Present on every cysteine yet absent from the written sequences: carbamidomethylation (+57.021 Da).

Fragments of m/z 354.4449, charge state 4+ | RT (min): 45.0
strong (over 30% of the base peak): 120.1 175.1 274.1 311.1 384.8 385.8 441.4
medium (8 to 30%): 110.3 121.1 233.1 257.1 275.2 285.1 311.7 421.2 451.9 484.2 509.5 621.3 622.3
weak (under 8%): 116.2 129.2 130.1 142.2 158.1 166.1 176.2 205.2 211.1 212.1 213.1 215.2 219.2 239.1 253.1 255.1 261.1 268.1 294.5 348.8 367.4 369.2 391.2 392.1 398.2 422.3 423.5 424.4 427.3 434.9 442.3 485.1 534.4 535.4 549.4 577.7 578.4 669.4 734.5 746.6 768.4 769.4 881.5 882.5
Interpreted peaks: 175.1 (y1 +R) | 274.1 (y2 +V) | 421.2 (y3 +F) | 534.4 (y4 +L) | 451.9 (y7²⁺ +RPD) | 509.5 (y8²⁺ +D) | 385.8 (y9³⁺ +H) | 261.1 (b2 +LF) | 398.2 (b3 +H) | 669.4 (b5 +DR) | 881.5 (b7 +PD) | 441.4 (b7²⁺) | 233.1 (a2) | 257.1 (b4²⁺ or y2-NH3) | 110.3 (Imm-H) | 120.1 (Imm-F) | 422.3 (y3 iso1)
Best match: LFHDRPDLFVR, probability 0.99
Modified residues: none; Formula: C66H99N19O16; Theoretical neutral mass: 1413.7517 Da; Cleavages seen: 8 of 10; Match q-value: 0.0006; Measured neutral mass: 1413.750 Da

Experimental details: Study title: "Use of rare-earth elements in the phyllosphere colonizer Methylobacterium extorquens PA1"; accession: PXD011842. organism=Methylorubrum extorquens PA1. Experimental condition: strain: PA1; material: bacterial cells. The protease here was trypsin. Precursors were fragmented using HCD; instrument: Orbitrap Fusion. Fragment masses are of low resolution, good to about 0.5 m/z.